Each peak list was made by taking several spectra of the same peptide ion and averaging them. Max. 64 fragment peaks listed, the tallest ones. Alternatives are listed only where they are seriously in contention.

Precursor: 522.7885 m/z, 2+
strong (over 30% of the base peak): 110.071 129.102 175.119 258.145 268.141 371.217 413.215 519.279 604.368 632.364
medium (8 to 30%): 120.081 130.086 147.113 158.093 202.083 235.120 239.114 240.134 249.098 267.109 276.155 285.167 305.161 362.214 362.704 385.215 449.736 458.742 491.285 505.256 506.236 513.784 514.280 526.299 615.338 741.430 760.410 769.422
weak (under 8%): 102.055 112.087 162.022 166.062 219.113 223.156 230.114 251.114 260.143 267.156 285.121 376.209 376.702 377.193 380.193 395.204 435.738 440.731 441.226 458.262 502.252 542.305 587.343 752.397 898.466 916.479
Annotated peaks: 102.055 (imm. E); 110.071 (imm. H); 112.087 (imm. R-17); 129.102 (y1-18); 130.086 (y1-17); 147.113 (y1); 235.120 (internal PH); 239.114 (internal HE-28); 249.098 (internal HE-18); 258.145 (y2-18); 260.143 (b4(2+)); 267.109 (internal HE); 267.156 (b2-18); 268.141 (b2-17); 276.155 (y2); 285.167 (b2); 376.209 (b6-18(2+)); 376.702 (b6-17(2+)); 380.193 (internal LHE); 385.215 (b6(2+)); 395.204 (y3-18); 413.215 (y3); 440.731 (b7-18(2+)); 441.226 (b7-17(2+)); 449.736 (b7(2+)); 491.285 (a4); 502.252 (b4-17); 513.784 (parent-18(2+)); 514.280 (parent-17(2+)); 519.279 (b4); 526.299 (y4); 604.368 (a5); 615.338 (b5-17); 632.364 (b5); 741.430 (a6); 752.397 (b6-17); 760.410 (y6); 769.422 (b6); 898.466 (b7)
Peptide: QRPHLHEK, very strong
PTMs: none | Chemical formula: C45H73N17O12 | Monoisotopic mass: 1043.5625 Da | Matched intensity: 74% | Backbone bonds with an ion: 5 of 7 | Taxon: Escherichia coli | Residues the ladder does not order: Q1-R2, P3-H4

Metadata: The sample derives from Escherichia coli. Ions fragmented via HCD.